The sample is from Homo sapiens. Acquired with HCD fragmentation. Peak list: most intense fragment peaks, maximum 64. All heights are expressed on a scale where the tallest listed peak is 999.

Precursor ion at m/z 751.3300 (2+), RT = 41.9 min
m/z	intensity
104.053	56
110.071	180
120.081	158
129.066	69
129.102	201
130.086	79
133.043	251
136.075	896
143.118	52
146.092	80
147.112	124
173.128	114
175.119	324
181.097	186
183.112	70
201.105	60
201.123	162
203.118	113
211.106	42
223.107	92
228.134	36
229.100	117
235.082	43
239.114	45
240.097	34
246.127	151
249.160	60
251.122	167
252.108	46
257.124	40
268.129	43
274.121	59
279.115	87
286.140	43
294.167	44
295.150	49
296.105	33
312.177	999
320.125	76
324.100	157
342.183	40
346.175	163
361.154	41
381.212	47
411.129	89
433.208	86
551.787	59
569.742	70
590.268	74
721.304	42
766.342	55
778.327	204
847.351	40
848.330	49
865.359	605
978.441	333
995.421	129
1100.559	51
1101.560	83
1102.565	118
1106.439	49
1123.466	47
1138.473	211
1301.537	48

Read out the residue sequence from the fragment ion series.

A precursor at m/z 751.3300 with charge 2+ means a neutral mass of 1500.645 Da.

The y series goes from the C-terminus, and its starting value is water plus a proton (19.018):
y1 175.119: +156.101 = R
y2 312.177: +137.058 = H
y4 590.268: +278.091 = a gap that could be D + Y, or F + M, or M + M(+15.99)
y5 721.304: +131.036 = M
y6 778.327: +57.023 = G
y7 865.359: +87.032 = S
y8 978.441: +113.082 = L/I
y9 1138.473: +160.032 = C(+57.02)
y10 1301.537: +163.064 = Y
What is left from the last y ion to MH+: 200.12 = a gap that could be L/I + S, or T + V

Result: <200.12>YC[Carbamidomethyl]LSGM<278.091>HR, incomplete where a mass is shown. Any L could be I.

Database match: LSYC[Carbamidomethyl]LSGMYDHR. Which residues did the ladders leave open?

200.12 Da is LS, whose residues add up to 200.116.
278.091 Da is YD, whose residues add up to 278.090.
Peptide mass: 1500.649 Da (calculated).

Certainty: near certain
Fragment annotation:
104.053: Imm-M
110.071: Imm-H
133.043: Imm-C(cam)
136.075: Imm-Y
173.128: a2
175.119: y1
183.112: b2-H2O
201.123: b2
246.127: internal C[Carbamidomethyl]L-CO
274.121: internal C[Carbamidomethyl]L
294.167: y2-H2O
295.150: y2-NH3
296.105: internal YC[Carbamidomethyl]-CO
312.177: y2
324.100: internal YC[Carbamidomethyl]
346.175: b3-H2O
361.154: internal C[Carbamidomethyl]LS
411.129: internal SYC[Carbamidomethyl]
569.742: y9++
590.268: y4
721.304: y5
778.327: y6
847.351: y7-H2O
848.330: y7-NH3
865.359: y7
978.441: y8
1138.473: y9
1301.537: y10